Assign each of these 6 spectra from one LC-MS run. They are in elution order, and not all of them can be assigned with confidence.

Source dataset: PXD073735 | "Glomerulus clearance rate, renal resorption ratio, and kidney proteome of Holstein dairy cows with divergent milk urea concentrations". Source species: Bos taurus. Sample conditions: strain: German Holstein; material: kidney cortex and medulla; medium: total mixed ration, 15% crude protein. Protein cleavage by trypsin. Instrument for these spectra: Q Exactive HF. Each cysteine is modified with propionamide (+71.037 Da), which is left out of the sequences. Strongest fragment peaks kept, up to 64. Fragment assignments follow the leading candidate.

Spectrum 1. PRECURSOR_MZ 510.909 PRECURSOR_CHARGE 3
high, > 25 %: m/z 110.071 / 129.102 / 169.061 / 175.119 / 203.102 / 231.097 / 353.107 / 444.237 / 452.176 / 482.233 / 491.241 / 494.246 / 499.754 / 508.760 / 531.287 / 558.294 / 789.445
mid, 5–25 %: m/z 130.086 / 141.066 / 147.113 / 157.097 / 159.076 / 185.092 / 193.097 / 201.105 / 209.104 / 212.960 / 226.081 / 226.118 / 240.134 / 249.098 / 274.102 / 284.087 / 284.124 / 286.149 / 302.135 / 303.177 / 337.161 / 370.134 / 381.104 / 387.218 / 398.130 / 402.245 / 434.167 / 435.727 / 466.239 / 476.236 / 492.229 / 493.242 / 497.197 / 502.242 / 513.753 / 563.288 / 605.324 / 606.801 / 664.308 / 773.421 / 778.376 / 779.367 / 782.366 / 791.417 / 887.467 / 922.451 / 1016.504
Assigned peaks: 159.076 -> a(2) | 169.061 -> b(2)-H2O | 175.119 -> y(1) | 274.102 -> a(3) | 284.087 -> b(3)-H2O | 387.218 -> y(6)(2+) | 398.130 -> b(4)-H2O | 402.245 -> y(3) | 435.727 -> y(7)-NH3(2+) | 444.237 -> y(7)(2+) | 497.197 -> b(5)-H2O | 499.754 -> y(8)-H2O(2+) | 508.760 -> y(8)(2+) | 531.287 -> y(4) | 558.294 -> y(9)(2+) | 606.801 -> y(10)-NH3(2+) | 664.308 -> y(11)-NH3(2+) | 773.421 -> y(6) | 887.467 -> y(7) | 1016.504 -> y(8)
Possible peptides:
1. EGDNVENNKENLR, probability 99%
Bonds covered: 7 of 12 | Residues whose order the peaks leave open: E1-N4, N8-K9, N11-L12

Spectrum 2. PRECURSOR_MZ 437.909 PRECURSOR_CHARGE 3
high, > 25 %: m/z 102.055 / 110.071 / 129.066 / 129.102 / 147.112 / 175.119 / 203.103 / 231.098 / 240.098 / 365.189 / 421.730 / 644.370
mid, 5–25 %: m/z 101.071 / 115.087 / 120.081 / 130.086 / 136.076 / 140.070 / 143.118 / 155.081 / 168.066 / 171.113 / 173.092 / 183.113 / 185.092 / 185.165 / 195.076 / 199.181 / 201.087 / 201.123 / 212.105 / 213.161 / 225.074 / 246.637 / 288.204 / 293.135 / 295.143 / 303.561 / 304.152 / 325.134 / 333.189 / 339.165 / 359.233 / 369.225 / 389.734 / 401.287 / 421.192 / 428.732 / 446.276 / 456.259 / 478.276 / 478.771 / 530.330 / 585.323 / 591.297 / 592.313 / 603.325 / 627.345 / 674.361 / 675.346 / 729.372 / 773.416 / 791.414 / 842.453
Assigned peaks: 101.071 -> immonium Q | 102.055 -> a(1) | 110.071 -> immonium H | 129.102 -> y(1)-H2O | 130.086 -> y(1)-NH3 | 147.112 -> y(1) | 240.098 -> b(2)-H2O | 333.189 -> y(6)-CH4SO(2+) | 339.165 -> b(3)-H2O | 365.189 -> y(6)(2+) | 389.734 -> y(7)-CH4SO(2+) | 421.730 -> y(7)(2+) | 446.276 -> y(8)-CH4SO(2+) | 478.276 -> y(8)(2+) | 592.313 -> y(5) | 729.372 -> y(6) | 842.453 -> y(7)
Possible peptides:
1. EQVLLHQM[Oxidation]AVK, probability 99%
Bonds covered: 5 of 10 | Residues whose order the peaks leave open: E1-V3, Q7-V10

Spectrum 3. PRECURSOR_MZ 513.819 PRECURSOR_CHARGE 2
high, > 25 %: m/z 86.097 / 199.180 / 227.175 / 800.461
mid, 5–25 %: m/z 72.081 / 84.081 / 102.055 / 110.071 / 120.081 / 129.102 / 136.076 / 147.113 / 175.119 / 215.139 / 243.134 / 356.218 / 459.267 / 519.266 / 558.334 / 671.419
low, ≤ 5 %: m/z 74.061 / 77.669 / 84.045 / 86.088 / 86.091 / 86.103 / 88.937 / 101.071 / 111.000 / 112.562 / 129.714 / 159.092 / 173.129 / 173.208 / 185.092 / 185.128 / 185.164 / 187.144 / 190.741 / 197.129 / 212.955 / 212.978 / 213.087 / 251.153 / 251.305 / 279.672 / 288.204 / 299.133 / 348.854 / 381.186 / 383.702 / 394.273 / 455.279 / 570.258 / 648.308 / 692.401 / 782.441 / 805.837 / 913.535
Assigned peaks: 72.081 -> immonium V | 84.045 -> immonium E-H2O | 86.097 -> immonium L/I | 102.055 -> immonium E | 175.119 -> y(1) | 199.180 -> a(2) | 215.139 -> int(LE-CO) | 227.175 -> b(2) | 243.134 -> int(LE) | 279.672 -> y(5)(2+) | 288.204 -> y(2) | 356.218 -> b(3) | 459.267 -> y(4) | 558.334 -> y(5) | 671.419 -> y(6) | 800.461 -> y(7)
Possible peptides:
1. ILEIVGNIR, probability 99%
Bonds covered: 6 of 8 | Residues whose order the peaks leave open: G6-N7

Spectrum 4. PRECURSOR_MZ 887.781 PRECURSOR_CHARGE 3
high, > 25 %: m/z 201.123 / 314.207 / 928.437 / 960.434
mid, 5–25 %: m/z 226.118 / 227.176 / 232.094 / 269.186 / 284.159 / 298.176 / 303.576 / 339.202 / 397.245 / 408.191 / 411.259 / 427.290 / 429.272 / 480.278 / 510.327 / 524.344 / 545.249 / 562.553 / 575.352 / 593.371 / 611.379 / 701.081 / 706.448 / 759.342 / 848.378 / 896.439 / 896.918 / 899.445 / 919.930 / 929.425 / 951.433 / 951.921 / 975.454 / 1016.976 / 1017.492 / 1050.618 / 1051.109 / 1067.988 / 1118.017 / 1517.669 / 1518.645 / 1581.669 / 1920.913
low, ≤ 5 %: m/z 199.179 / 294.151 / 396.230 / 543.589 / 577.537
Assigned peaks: 199.179 -> int(LL-CO) | 201.123 -> b(2) | 226.118 -> int(PQ) | 227.176 -> int(LL) | 294.151 -> y(2) | 314.207 -> b(3) | 339.202 -> int(IPQ) | 408.191 -> y(3) | 427.290 -> b(4) | 429.272 -> int(LLTT) | 510.327 -> b(5)-H2O | 545.249 -> y(4) | 611.379 -> b(6)-H2O | 928.437 -> y(16)-CH4SO(2+) | 951.433 -> y(16)-H2O(2+) | 951.921 -> y(16)-NH3(2+) | 960.434 -> y(16)(2+) | 975.454 -> y(8) | 1016.976 -> y(17)(2+) | 1118.017 -> y(19)(2+) | 1517.669 -> y(13)-CH4SO | 1581.669 -> y(13)
Possible peptides:
1. SLLLTTIPQIGSM[Oxidation]EWSETLHNM[Oxidation]K, probability 90%
Bonds covered: 10 of 22 | Residues whose order the peaks leave open: S1-L2, P8-I10, G11-W15, S16-L19, M22-K23

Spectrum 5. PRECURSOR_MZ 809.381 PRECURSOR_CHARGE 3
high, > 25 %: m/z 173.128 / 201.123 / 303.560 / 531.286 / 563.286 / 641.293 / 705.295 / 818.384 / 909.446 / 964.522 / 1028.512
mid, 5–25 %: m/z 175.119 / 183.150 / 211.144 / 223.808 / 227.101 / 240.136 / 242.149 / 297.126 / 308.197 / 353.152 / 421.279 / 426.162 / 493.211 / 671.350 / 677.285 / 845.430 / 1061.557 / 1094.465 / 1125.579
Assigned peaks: 173.128 -> a(2) | 175.119 -> y(1) | 183.150 -> int(PI-CO) | 201.123 -> b(2) | 211.144 -> int(PI) | 227.101 -> int(EP) | 308.197 -> int(PPI) | 353.152 -> y(6)(2+) | 421.279 -> int(PPIL) | 493.211 -> y(4) | 563.286 -> y(10)(2+) | 705.295 -> y(6) | 818.384 -> y(7) | 964.522 -> y(9)-CH4SO | 1028.512 -> y(9) | 1125.579 -> y(10)
Possible peptides:
1. TVYFDFQVGDEPPILPDM[Oxidation]GNR, probability 90%
Bonds covered: 7 of 20 | Residues whose order the peaks leave open: T1-V2, Y3-E11, P13-I14, P16-D17, M18-N20

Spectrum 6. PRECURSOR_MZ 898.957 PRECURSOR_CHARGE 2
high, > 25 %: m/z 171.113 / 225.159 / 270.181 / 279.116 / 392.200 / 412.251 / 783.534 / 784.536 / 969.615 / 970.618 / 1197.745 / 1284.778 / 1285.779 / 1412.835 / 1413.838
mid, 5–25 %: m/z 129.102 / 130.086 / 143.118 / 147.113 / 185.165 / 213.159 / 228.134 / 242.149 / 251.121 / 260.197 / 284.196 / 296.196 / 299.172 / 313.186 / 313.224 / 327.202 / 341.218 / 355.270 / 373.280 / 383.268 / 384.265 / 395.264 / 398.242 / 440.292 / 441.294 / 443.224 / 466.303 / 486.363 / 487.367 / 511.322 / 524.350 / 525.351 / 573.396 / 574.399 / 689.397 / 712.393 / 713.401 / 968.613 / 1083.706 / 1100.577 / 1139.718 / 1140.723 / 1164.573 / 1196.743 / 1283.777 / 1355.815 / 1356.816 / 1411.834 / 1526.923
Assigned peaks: 129.102 -> y(1)-H2O | 130.086 -> y(1)-NH3 | 147.113 -> y(1) | 251.121 -> a(2) | 279.116 -> b(2) | 392.200 -> b(3) | 1100.577 -> y(10)-CH4SO | 1164.573 -> y(10)
Possible peptides:
1. MFLLQGAQMLQM[Oxidation]LEK, probability 45%
2. MFLLQGAQM[Oxidation]LQMLEK, probability 40%